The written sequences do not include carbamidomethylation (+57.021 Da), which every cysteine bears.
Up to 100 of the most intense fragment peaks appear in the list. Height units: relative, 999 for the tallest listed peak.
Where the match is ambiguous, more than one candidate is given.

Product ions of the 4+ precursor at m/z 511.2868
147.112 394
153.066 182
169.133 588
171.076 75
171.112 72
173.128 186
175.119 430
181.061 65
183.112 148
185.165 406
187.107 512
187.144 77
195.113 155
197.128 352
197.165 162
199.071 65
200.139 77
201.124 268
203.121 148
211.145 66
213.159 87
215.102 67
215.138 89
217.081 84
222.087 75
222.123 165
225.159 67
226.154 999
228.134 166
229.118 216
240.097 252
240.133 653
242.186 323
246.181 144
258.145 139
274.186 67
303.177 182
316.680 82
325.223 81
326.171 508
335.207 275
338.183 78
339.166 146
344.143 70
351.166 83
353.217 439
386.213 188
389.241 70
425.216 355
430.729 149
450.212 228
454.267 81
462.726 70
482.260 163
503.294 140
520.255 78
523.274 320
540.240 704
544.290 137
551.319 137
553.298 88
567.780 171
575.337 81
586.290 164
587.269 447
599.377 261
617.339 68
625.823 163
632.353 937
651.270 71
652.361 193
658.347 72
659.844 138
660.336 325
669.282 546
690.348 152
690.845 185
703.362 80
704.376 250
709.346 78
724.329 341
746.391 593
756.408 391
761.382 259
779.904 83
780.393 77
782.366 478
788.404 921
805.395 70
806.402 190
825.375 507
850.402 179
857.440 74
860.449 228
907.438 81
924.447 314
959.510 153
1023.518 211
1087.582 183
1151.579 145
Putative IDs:
1. IKPKPVEVQVVTHHM[Oxidation]QR (confidence 0.99)
PTMs: oxidation on M15
Formula: C90H152N28O24S
Calculated mass: 2041.1255 Da
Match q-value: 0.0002
Protein match: Actin-related protein 3B (Actr3b, Q641P0)
Residues: 358-374
Protein's organism: Mus musculus
Neutral mass: 2041.118 Da
Ion assignments: 175.119 is y1; 225.159 is b2-17; 242.186 is b2; 274.186 is b5-17^2+; 303.177 is y2; 325.223 is KPV internal; 326.171 is PVE internal; 338.183 is VTH internal; 386.213 is y3-64; 430.729 is y7-64^2+; 450.212 is y3; 454.267 is KPVE internal; 462.726 is y7^2+; 523.274 is y4-64; 551.319 is PKPVE internal; 553.298 is PVEVQ internal; 567.780 is y9-17^2+; 587.269 is y4; 625.823 is y10^2+; 652.361 is PVEVQV internal; 658.347 is y11-64^2+; 660.336 is y5-64; 690.348 is y11^2+; 690.845 is y11^2+ isotope; 724.329 is y5; 756.408 is y13-64^2+; 761.382 is y6-64; 788.404 is y13^2+; 825.375 is y6; 860.449 is y7-64; 924.447 is y7; 959.510 is y8-64; 1023.518 is y8; 1151.579 is y9

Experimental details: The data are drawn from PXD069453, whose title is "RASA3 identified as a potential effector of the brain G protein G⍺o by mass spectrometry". Sample origin: Mus musculus. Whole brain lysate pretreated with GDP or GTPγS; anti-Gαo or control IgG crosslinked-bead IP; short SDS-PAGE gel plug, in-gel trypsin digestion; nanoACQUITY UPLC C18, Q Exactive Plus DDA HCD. Experimental condition: material: whole brain lysate immunoprecipitate; treatment: control IgG IP; extract: gel plug in-gel tryptic digest. Protease: trypsin. Spectra were acquired by HCD fragmentation; the instrument was Q Exactive Plus.